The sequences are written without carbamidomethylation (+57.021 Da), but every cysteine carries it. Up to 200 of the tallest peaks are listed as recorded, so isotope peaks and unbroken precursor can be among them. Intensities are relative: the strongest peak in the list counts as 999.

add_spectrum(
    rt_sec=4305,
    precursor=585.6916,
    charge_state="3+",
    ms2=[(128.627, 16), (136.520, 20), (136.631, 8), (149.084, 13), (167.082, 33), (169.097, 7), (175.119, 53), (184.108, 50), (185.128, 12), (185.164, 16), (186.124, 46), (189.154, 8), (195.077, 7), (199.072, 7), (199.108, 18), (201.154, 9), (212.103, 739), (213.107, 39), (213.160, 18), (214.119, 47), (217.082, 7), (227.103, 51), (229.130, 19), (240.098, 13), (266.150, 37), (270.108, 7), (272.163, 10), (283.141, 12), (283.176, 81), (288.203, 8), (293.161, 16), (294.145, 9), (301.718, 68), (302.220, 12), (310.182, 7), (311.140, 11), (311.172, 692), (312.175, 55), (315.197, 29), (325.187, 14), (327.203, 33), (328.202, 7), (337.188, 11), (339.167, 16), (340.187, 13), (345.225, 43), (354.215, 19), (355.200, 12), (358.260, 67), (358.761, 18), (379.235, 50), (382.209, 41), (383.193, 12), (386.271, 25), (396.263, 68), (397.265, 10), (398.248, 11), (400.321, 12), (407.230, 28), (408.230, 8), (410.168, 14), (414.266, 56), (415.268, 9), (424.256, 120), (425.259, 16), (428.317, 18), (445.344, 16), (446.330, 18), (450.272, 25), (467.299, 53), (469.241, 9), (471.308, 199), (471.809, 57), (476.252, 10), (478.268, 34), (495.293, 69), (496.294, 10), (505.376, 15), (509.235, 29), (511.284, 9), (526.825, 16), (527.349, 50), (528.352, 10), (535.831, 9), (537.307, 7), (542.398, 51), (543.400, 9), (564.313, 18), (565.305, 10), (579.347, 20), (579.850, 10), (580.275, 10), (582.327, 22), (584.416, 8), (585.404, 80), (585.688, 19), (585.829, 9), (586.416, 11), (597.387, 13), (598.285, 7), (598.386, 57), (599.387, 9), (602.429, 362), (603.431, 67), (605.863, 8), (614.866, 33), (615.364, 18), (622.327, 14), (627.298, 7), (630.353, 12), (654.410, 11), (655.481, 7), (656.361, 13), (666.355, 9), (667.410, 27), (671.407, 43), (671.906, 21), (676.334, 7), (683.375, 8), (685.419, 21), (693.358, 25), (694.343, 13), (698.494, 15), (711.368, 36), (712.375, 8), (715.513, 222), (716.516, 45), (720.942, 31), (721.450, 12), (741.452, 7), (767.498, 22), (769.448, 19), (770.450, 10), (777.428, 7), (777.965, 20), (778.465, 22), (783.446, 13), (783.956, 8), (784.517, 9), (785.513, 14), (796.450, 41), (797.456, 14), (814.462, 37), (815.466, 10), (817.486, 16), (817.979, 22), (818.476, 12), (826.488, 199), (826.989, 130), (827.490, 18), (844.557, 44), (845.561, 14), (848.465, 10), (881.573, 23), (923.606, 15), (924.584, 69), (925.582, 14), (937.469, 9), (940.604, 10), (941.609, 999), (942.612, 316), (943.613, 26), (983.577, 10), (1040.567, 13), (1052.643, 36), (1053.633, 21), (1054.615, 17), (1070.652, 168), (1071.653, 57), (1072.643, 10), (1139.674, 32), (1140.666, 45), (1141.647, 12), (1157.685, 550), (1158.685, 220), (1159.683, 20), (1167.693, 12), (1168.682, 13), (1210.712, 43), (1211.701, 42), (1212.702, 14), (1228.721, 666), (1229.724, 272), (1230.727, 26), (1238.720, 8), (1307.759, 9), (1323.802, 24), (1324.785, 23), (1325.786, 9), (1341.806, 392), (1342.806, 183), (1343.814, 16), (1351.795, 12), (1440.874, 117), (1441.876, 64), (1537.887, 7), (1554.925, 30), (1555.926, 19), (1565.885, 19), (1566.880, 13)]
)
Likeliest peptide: (me2+4)-APNVLASEPEIPK(me2+4)GIR (90%)
Modifications: a deuterated dimethyl label on the N-terminus and a deuterated dimethyl label on K13
Precursor error: -0.7 ppm
Intensity explained: 85%
Bonds covered: 15 of 15
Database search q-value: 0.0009
Source protein: Adenylate kinase 2, mitochondrial (Ak2, Q9WTP6)
Residues: 2-17
Order not fixed by the main ion series: none
Interpreted peaks: 941.609 -> y8, 212.103 -> internal-PN, 311.172 -> internal-PNV, 1228.721 -> y11, 1157.685 -> y10, 1341.806 -> y12, 602.429 -> y5, 942.612 -> y8 13C, 1229.724 -> y11 13C, 715.513 -> y6, 1158.685 -> y10 13C, 471.308 -> y8++, 826.488 -> y15++, 1342.806 -> y12 13C, 1070.652 -> y9, 826.989 -> y15++ 13C, 424.256 -> internal-PNVL, 1440.874 -> y13, 924.584 -> y8-NH3, 495.293 -> internal-PNVLA, 301.718 -> y5++, 603.431 -> y5 13C, 358.260 -> y6++, 1441.876 -> y13 13C, 598.386 -> b6, 471.809 -> y8++ 13C, 1071.653 -> y9 13C, 414.266 -> b4, 312.175 -> internal-PNV 13C, 175.119 -> y1, 227.103 -> internal-EP, 184.108 -> internal-PN-CO, 527.349 -> b5, 214.119 -> internal-NV, 186.124 -> internal-NV-CO, 716.516 -> y6 13C, 1140.666 -> y10-NH3, 844.557 -> y7, 1210.712 -> y11-H2O, 345.225 -> y3, 671.407 -> y12++, 796.450 -> b8-H2O, 213.107 -> internal-PN 13C, 814.462 -> b8, 1052.643 -> y9-H2O, 327.203 -> internal-NVL, 614.866 -> y11++, 1139.674 -> y10-H2O, 720.942 -> y13++, 1554.925 -> y14, 315.197 -> b3, 667.410 -> b7-H2O, 943.613 -> y8 13C2, 1230.727 -> y11 13C2, 386.271 -> a4, 1323.802 -> y12-H2O, 1324.785 -> y12-NH3, 817.979 -> y15-NH3++, 582.327 -> internal-PNVLAS, 778.465 -> y14++ 13C, 1053.633 -> y9-NH3, 685.419 -> b7, 671.906 -> y12++ 13C, 1159.683 -> y10 13C2, 777.965 -> y14++, 579.347 -> y10++, 769.448 -> y14-NH3++, 1555.926 -> y14 13C, 358.761 -> y6++ 13C, 827.490 -> y15++ 13C2, 199.108 -> internal-EP-CO, 213.160 -> internal-VL, 615.364 -> y11++ 13C, 428.317 -> internal-IPK(me2+4)G, 817.486 -> y15-H2O++, 526.825 -> y9-H2O++, 1343.814 -> y12 13C2, 185.164 -> internal-VL-CO, 425.259 -> internal-PNVL 13C, 698.494 -> y6-NH3, 923.606 -> y8-H2O, 505.376 -> y4, 797.456 -> b8-H2O 13C, 925.582 -> y8-NH3 13C, 845.561 -> y7 13C, 340.187 -> internal-PEI, 1040.567 -> b10, 721.450 -> y13++ 13C, 302.220 -> y5++ 13C, 818.476 -> y15-NH3++ 13C, 185.128 -> internal-LA, 654.410 -> internal-PEIPK(me2+4)G, 496.294 -> internal-PNVLA 13C, 815.466 -> b8 13C, 579.850 -> y10++ 13C, 528.352 -> b5 13C, 272.163 -> internal-LAS, 1325.786 -> y12-NH3 13C, 415.268 -> b4 13C, 599.387 -> b6 13C, 535.831 -> y9++, 201.154 -> b2, 288.203 -> y2, 605.863 -> y11-H2O++, 199.072 -> internal-SE-H2O, 217.082 -> internal-SE, 328.202 -> y3-NH3, 1537.887 -> y14-NH3

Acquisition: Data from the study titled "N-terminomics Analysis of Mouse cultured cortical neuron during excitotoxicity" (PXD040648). The biological source of the sample is Mus musculus. Sample conditions: strain: C57BL/6; material: primary cortical neurons (embryonic, 7 days in vitro); medium: neurobasal medium with B27; extract: N-terminal peptide enrichment (TAILS); fraction: fraction 2. Digest: trypsin. The instrument was LTQ Orbitrap, and the fragmentation method was HCD.